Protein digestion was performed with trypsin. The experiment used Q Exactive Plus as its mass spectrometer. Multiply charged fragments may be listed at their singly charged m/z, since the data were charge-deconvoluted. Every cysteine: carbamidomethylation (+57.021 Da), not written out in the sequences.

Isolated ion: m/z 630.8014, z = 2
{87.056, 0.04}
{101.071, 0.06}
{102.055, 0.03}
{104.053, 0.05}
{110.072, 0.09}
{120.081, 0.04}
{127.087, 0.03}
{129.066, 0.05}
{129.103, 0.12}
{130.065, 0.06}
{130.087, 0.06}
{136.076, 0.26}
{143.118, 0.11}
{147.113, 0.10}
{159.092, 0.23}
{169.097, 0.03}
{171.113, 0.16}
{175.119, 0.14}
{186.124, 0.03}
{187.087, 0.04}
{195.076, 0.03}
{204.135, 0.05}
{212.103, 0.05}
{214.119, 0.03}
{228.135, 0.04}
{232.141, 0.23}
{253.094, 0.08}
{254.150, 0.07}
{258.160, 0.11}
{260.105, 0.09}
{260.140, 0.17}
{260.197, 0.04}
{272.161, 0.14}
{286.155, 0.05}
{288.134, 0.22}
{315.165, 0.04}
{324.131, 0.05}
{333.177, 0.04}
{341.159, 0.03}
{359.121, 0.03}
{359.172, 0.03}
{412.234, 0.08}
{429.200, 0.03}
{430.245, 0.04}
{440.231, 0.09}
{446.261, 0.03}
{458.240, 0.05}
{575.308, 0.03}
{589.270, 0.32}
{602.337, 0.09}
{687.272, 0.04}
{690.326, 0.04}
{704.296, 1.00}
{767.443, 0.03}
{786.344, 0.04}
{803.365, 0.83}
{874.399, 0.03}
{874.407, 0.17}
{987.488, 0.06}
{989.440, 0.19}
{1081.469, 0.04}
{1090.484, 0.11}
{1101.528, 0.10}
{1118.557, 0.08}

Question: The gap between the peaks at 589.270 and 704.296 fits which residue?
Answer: That is a gap of 115.026, so it matches asparagine (N) with deamidation (residue mass 115.027).

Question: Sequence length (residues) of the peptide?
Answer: 12 residues in total.

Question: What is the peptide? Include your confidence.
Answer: VATWVN[Deamidated]GNADGR (0.98)

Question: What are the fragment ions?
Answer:
175.119 y1
232.141 y2
589.270 y6
704.296 y7
803.365 y8
989.440 y9
1090.484 y10
171.113 b2
272.161 b3
458.240 b4
687.272 y7-NH3
786.344 y8-NH3
254.150 b3-H2O
440.231 b4-H2O
143.118 a2
430.245 a4
258.160 internal WV-CO
260.140 internal TW-CO
286.155 internal WV
288.134 internal TW
341.159 internal ATW-H2O
359.172 internal ATW
87.056 imm. N
159.092 imm. W

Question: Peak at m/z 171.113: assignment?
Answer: The ion b2 accounts for m/z 171.113: the first 2 residues (VA), charge 1+.

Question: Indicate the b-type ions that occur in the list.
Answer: b2, b3 and b4.